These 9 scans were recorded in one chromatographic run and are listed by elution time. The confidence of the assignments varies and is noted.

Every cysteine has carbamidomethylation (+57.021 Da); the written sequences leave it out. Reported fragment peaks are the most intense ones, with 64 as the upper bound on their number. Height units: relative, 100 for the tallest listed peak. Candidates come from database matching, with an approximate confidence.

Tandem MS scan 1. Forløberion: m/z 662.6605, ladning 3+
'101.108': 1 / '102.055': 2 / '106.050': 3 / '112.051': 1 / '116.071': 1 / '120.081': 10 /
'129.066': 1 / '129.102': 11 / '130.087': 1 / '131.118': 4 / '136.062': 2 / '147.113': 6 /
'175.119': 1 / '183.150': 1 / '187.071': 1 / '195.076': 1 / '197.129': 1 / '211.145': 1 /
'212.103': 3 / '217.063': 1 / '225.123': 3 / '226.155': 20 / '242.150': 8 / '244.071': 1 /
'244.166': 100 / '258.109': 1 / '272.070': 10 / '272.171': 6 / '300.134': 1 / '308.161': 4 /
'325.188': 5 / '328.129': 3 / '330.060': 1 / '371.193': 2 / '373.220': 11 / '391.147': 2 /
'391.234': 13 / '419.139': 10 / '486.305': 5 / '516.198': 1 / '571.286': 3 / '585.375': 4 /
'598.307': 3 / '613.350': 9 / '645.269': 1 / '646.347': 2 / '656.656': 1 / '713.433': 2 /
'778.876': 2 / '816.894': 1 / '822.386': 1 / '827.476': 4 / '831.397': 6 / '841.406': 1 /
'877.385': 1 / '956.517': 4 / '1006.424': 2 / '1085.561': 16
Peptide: NPLPSKETIEQ[Deamidated]EKQAGES [low]; NPLPSKETIEQEKQ[Deamidated]AGES [very low]
Explained peaks (top candidate): 101.108 [immonium K]; 102.055 [immonium E]; 106.050 [y1]; 195.076 [b2-NH3]; 212.103 [b2]; 308.161 [b3-NH3]; 325.188 [b3]; 656.656 [parent-H2O+++]; 822.386 [y15-H2O++]; 831.397 [y15++]; 877.385 [y8]; 1006.424 [y9]

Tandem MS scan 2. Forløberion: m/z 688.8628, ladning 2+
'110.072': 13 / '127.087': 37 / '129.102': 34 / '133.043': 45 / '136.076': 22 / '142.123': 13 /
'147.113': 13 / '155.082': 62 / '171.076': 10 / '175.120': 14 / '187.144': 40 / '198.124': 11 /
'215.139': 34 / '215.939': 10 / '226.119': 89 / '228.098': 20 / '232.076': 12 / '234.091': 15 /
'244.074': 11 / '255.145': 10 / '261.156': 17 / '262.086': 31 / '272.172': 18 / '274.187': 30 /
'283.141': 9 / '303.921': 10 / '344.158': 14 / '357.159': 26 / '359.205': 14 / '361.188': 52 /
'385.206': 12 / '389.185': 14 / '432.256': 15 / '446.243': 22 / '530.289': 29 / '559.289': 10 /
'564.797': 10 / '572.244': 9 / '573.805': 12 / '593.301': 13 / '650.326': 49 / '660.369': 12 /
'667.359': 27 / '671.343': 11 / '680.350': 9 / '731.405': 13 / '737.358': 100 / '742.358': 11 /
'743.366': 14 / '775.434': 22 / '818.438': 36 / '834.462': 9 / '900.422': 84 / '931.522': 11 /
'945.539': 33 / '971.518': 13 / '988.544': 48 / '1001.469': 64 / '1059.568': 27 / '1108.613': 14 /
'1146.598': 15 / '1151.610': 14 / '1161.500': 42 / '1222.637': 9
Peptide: GPAYGLSAEVK[Carbamyl]NK [fairly high]
Chemical formula: C60H97N17O20
Calculated mass: 1375.7096 Da
Precursor mass error: +1.1 ppm
Share of listed intensity explained: 34%
Backbone bonds with an ion: 10 of 12
Order not fixed by the main ion series: G1-P2, E9-V10
Explained peaks: 127.087 [a2]; 129.102 [y1-H2O]; 136.076 [immonium Y]; 147.113 [y1]; 155.082 [b2]; 198.124 [a3]; 226.119 [b3]; 261.156 [y2]; 361.188 [a4]; 389.185 [b4]; 432.256 [y3]; 559.289 [b6]; 660.369 [y5]; 680.350 [parent-NH3++]; 731.405 [y6]; 818.438 [y7]; 931.522 [y8]; 971.518 [y9-NH3]; 988.544 [y9]; 1151.610 [y10]; 1222.637 [y11]

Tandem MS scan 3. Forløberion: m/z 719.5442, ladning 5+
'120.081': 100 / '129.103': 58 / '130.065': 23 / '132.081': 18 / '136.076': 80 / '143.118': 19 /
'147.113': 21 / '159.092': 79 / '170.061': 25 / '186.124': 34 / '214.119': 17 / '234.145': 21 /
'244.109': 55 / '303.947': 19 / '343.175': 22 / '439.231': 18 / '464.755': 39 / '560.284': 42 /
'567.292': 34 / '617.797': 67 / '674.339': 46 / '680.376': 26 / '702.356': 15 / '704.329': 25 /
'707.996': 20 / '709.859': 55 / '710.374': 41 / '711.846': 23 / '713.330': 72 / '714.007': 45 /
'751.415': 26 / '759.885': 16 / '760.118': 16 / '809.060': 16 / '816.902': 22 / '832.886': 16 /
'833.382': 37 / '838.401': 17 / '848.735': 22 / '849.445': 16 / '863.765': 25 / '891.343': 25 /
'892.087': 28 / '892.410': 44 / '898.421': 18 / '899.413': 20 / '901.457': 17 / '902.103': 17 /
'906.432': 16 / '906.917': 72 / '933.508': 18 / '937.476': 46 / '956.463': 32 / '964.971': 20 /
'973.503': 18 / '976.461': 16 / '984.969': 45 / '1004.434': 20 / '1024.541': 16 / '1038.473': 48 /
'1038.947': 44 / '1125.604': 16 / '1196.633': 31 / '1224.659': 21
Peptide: CHGSQASYLFQQDKFYDVALDTGDKVVQCGR at M+1 [medium]; CHGSQASYLFQ[Deamidated]QDKFYDVALDTGDKVVQCGR [very low]; CHGSQASYLFQQ[Deamidated]DKFYDVALDTGDKVVQCGR [very low]
Explained peaks (top candidate): 120.081 [immonium F]; 136.076 [immonium Y]; 560.284 [y10++]; 617.797 [y11++]; 674.339 [y12++]; 709.859 [y13++]; 816.902 [y15++]; 863.765 [y22+++]; 891.343 [b8]; 898.421 [y16++]; 899.413 [b15++]; 901.457 [y23+++]; 1004.434 [b9]

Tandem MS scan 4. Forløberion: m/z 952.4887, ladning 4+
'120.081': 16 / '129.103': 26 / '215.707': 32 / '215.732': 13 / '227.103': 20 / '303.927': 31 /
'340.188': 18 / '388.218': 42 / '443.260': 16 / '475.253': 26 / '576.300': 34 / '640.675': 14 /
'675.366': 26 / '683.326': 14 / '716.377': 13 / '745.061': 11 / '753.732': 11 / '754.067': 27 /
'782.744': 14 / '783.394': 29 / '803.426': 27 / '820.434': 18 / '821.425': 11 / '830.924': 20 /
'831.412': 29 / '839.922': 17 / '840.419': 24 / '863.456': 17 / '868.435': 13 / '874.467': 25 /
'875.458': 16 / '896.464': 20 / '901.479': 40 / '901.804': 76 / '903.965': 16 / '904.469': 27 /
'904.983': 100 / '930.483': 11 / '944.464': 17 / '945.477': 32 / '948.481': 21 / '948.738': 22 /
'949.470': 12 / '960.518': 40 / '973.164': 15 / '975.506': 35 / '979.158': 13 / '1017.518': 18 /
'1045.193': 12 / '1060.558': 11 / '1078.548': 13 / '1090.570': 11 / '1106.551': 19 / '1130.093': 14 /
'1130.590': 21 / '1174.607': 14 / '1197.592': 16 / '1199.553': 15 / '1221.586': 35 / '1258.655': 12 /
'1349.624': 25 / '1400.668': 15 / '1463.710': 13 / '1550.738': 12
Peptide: RAPSVANIGSHCDLSLKIP[Oxidation]EISIQ[Ammonia-loss]DMTAQVTSPSGK [very low]
Explained peaks: 129.103 [y1-H2O]; 388.218 [y4]; 475.253 [y5]; 576.300 [y6]; 640.675 [b18+++]; 675.366 [y7]; 683.326 [b13++]; 803.426 [y8]; 830.924 [b16-H2O++]; 831.412 [b16-NH3++]; 839.922 [b16++]; 840.419 [b16++ isotope]; 874.467 [y9]; 903.965 [b17++]; 904.469 [b17++ isotope]; 944.464 [y18++]; 960.518 [b18++]; 975.506 [y10]; 1090.570 [b11]; 1106.551 [y11]; 1221.586 [y12]

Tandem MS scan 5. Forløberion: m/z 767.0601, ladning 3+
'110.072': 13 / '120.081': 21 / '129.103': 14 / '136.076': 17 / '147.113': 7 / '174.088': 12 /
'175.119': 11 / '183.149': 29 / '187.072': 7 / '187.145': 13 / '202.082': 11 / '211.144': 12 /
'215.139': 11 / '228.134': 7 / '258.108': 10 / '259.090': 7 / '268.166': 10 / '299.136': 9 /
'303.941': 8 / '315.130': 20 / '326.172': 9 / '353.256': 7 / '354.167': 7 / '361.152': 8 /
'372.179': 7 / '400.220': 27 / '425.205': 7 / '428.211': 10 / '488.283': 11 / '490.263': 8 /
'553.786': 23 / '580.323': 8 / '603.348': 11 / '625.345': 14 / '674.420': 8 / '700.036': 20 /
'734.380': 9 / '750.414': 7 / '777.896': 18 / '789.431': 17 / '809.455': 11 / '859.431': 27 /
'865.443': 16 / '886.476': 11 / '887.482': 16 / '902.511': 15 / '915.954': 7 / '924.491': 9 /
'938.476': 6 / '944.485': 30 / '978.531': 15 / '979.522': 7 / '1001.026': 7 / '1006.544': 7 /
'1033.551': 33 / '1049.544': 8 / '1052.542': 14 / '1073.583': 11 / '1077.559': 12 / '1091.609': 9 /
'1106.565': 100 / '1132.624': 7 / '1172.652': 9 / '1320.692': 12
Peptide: no confident match

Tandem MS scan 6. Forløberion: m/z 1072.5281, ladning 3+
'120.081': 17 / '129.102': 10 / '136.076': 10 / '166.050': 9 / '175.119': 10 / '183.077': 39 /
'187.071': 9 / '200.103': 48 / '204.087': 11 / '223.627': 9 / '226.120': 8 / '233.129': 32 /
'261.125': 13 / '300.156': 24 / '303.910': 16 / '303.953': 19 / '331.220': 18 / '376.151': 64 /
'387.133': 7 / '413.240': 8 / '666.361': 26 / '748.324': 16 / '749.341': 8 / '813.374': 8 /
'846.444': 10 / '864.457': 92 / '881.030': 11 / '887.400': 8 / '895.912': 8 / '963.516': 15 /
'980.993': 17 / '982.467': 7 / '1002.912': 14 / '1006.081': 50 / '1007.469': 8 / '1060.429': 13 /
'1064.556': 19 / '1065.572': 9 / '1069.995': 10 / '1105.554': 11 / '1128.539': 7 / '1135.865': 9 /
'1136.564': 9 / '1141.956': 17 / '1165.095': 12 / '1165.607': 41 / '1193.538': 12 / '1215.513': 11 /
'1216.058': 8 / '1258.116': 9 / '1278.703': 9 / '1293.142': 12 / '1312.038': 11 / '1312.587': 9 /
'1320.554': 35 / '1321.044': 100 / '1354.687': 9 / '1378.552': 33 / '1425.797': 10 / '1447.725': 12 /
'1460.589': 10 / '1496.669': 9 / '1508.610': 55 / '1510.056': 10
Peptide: EGLLSMANAGPNTN[Deamidated]GSQFFITTVPTPHLDGK [medium]; EGLLSMANAGPN[Deamidated]TNGSQFFITTVPTPHLDGK [very low]
Explained peaks (top candidate): 120.081 [immonium F]; 129.102 [y1-H2O]; 187.071 [b2]; 226.120 [int AGP]; 300.156 [b3]; 413.240 [b4]; 666.361 [y6]; 846.444 [y8-H2O]; 864.457 [y8]; 963.516 [y9]; 1064.556 [y10]; 1136.564 [y21++]; 1165.095 [y22++]; 1165.607 [y11]; 1278.703 [y12]; 1293.142 [y25++]; 1425.797 [y13]

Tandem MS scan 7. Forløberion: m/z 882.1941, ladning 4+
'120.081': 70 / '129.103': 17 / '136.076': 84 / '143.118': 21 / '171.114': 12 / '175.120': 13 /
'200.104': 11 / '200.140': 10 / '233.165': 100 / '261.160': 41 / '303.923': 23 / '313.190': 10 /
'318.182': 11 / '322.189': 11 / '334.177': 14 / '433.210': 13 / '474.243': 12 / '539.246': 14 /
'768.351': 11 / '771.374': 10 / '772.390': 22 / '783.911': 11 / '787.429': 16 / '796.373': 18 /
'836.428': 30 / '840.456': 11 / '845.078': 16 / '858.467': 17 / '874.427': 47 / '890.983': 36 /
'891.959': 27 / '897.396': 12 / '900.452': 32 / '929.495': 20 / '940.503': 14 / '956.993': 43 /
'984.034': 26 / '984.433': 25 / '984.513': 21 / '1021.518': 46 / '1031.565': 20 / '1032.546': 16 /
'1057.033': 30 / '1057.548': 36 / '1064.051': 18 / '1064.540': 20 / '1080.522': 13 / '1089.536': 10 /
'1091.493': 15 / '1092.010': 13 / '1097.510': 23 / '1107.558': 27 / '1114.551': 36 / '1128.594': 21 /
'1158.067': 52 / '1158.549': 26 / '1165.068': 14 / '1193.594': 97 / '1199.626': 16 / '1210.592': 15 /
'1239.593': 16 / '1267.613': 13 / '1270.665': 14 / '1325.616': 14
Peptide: unassigned

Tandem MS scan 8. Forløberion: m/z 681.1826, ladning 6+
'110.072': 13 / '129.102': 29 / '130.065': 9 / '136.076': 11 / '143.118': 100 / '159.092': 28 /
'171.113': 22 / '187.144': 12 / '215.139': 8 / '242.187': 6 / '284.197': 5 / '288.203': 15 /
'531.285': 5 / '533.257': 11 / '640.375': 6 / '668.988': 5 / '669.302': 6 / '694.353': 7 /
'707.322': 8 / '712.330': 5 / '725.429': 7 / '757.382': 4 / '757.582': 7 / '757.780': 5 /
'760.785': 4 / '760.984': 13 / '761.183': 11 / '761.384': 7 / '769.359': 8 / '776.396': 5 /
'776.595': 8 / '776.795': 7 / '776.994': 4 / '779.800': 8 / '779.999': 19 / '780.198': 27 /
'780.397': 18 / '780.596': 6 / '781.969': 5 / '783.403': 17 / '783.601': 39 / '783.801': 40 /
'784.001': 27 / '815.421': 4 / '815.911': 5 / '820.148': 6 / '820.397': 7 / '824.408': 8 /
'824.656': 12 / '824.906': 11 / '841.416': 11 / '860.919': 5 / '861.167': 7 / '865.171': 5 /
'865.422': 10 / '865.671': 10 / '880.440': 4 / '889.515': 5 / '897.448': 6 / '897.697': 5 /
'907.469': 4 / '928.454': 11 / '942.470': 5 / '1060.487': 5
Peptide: GILTLKYPIEHGVVTNWDDMEKIWYHTFYNELR at M+1 [low]
Explained peaks: 110.072 [immonium H]; 136.076 [immonium Y]; 143.118 [a2]; 159.092 [immonium W]; 171.113 [b2]; 284.197 [b3]; 288.203 [y2]; 531.285 [y4]; 694.353 [y5]; 841.416 [y6]; 942.470 [y7]

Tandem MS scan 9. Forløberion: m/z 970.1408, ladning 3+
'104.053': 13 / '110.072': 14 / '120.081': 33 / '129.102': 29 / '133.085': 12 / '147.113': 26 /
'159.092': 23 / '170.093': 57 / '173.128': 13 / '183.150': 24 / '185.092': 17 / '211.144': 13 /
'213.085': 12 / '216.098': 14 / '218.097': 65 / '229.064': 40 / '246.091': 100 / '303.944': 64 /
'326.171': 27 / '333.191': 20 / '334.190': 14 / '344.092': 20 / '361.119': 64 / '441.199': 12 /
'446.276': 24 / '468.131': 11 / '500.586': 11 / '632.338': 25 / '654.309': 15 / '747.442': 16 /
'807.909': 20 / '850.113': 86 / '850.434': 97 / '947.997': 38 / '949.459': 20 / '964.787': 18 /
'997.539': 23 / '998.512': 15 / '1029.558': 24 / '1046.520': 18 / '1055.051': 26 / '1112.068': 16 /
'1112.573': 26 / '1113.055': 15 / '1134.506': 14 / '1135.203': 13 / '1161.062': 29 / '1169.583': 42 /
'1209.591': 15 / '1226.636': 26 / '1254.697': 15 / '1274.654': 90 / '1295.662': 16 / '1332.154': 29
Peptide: NMDPLNDN[Deamidated]VTSLLNASSDKFVADLWK [low]; NMDPLN[Deamidated]DNVTSLLNASSDKFVADLWK [very low]
Explained peaks (top candidate): 104.053 [immonium M]; 120.081 [immonium F]; 129.102 [y1-H2O]; 147.113 [y1]; 159.092 [immonium W]; 183.150 [int PL-CO]; 185.092 [int DP-CO]; 211.144 [int PL]; 213.085 [int DP]; 218.097 [a2]; 229.064 [b2-NH3]; 246.091 [b2]; 326.171 [int DPL]; 333.191 [y2]; 344.092 [b3-NH3]; 361.119 [b3]; 446.276 [y3]; 632.338 [y5]; 654.309 [int PLNDN[Deamidated]V]; 947.997 [y17++]; 997.539 [y18++]; 1046.520 [y19-NH3++]; 1055.051 [y19++]; 1112.573 [y20++]; 1161.062 [y21-NH3++]; 1169.583 [y21++]; 1274.654 [y23++]; 1295.662 [y11]; 1332.154 [y24++]

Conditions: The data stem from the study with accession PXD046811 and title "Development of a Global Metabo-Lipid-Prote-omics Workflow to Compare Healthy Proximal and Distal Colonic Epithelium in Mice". The origin of the sample is Mus musculus. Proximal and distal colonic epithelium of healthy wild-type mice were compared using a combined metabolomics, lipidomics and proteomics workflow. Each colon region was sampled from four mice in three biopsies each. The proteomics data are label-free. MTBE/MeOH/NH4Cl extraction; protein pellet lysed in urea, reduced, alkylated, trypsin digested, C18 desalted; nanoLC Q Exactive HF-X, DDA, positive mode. Sample details: genotype: wild type; health: healthy. Protein digestion was performed with trypsin. The fragmentation method was HCD, and the measurements were made on Q Exactive HF-X.